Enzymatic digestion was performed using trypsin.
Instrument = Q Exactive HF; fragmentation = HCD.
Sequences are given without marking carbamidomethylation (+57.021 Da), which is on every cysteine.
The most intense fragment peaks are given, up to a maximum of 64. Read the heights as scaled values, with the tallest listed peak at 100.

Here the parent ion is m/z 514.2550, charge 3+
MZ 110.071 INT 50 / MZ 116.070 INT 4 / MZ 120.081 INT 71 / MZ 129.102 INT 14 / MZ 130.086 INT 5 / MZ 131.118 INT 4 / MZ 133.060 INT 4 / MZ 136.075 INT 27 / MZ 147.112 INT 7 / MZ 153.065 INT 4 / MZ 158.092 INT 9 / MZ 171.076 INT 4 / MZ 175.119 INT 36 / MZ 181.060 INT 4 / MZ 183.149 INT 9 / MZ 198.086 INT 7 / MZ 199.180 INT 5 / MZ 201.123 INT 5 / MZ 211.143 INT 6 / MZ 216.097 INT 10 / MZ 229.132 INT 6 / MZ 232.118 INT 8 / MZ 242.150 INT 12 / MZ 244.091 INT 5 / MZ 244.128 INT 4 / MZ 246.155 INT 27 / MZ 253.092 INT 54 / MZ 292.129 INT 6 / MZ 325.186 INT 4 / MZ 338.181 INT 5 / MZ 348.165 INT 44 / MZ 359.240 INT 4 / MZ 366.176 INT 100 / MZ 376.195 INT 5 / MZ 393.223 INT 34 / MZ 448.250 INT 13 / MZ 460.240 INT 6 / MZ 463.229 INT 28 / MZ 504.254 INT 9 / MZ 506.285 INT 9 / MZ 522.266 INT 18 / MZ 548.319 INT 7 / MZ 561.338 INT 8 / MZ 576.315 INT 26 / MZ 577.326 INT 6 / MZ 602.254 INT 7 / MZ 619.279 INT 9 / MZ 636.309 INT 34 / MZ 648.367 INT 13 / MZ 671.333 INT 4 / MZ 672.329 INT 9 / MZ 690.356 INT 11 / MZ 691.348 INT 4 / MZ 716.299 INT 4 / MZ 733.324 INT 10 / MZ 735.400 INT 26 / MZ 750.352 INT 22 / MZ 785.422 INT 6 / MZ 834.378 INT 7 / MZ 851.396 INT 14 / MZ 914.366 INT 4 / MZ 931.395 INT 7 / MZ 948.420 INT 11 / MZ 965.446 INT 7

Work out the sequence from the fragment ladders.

The precursor at m/z 514.2550 with charge 3+ has a neutral mass of 1539.743 Da.

y series (read from the C-terminus; start 19.018, water plus a proton):
y1 175.119: +156.101 = R
y2 246.155: +71.036 = A
y3 393.223: +147.068 = F
y4 522.266: +129.043 = E
y5 636.309: +114.043 = N
y6 750.352: +114.043 = N
y7 851.396: +101.044 = T
y8 965.446: +114.050 = N
Spacing between the final y ion and MH+: 575.30 = a gap, left open

Reading the b ions from the N-terminus, with a proton (1.007) as the start:
b2 253.092: +252.085 = a gap that may be D + H (this step gives no order)
b3 366.176: +113.084 = L/I
b4 463.229: +97.053 = P
b5 576.315: +113.086 = L/I
b6 690.356: +114.041 = N

Result: [gap 252.085]LPLNTNNEFAR, incomplete where a mass is shown. Mass does not tell L from I, so L stands for either.

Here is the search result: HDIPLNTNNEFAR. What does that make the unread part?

252.085: HD, 252.086 by calculation
Its calculated mass is 1539.743 Da, and the precursor gives 1539.743.

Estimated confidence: 0.99
Peak assignments:
imm. H: 110.071
imm. F: 120.081
y1-NH3: 158.092
y1: 175.119
IP-CO internal: 183.149
NT-H2O internal: 198.086
IP internal: 211.143
NT internal: 216.097
y2-NH3: 229.132
b4²⁺: 232.118
NE internal: 244.091
y2: 246.155
b2: 253.092
PLN internal: 325.186
a3: 338.181
b3-H2O: 348.165
b3: 366.176
y3-NH3: 376.195
y3: 393.223
b4: 463.229
y4-H2O: 504.254
y4: 522.266
a5: 548.319
b5: 576.315
y5-NH3: 619.279
y5: 636.309
b6: 690.356
y6-NH3: 733.324
y6: 750.352
y7-NH3: 834.378
y7: 851.396
y8-NH3: 948.420
y8: 965.446